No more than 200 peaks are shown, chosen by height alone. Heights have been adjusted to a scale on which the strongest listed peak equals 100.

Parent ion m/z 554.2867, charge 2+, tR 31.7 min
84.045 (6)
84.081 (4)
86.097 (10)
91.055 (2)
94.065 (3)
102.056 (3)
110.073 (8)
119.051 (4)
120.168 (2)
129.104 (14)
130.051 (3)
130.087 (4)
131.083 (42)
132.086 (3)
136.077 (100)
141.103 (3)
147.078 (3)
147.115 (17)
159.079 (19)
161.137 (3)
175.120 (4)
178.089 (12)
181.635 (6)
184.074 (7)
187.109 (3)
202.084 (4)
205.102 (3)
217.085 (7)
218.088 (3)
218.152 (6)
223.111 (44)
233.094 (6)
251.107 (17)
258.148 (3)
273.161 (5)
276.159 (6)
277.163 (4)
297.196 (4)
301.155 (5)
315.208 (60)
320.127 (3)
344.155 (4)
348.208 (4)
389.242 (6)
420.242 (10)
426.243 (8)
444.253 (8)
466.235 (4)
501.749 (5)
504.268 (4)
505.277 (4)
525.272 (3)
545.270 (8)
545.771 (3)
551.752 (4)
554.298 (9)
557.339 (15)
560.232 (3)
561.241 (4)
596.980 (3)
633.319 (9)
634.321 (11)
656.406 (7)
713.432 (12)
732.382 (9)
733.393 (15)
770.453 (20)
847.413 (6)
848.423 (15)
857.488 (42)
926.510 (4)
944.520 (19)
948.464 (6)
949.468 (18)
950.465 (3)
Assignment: YSSGGVLEPAK
Chance of being right: 99%
Alternatives: none in contention
Modifications: none
Mass error: -1.8 ppm
Order not fixed by the main ion series: none
Fragment matches:
mz,ion
147.115,y1 +K
218.152,y2 +A
315.208,y3 +P
444.253,y4 +E
557.339,y5 +L
656.406,y6 +V
713.432,y7 +G
770.453,y8 +G
857.488,y9 +S
944.520,y10 +S
251.107,b2 +YS
129.104,y1-H2O
130.087,y1-NH3
297.196,y3-H2O
426.243,y4-H2O
420.242,y9-H2O++
926.510,y10-H2O
233.094,b2-H2O
320.127,b3-H2O
223.111,a2
554.298,prec++
184.074,internal SGG-H2O
202.084,internal SGG
301.155,internal SGGV
84.045,Imm-E-H2O
84.081,Imm-K-NH3
86.097,Imm-L/I
102.056,Imm-E
136.077,Imm-Y

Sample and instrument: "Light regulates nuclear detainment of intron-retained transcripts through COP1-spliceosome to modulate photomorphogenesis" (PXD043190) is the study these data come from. The sample under study is from Arabidopsis thaliana. Sample details: genotype: DCS1 overexpression (YFP tag); treatment: immunoprecipitation bait DCS1 (YFP tag). The enzyme used for digestion was trypsin. Mass spectrometer Orbitrap Fusion, fragmentation HCD.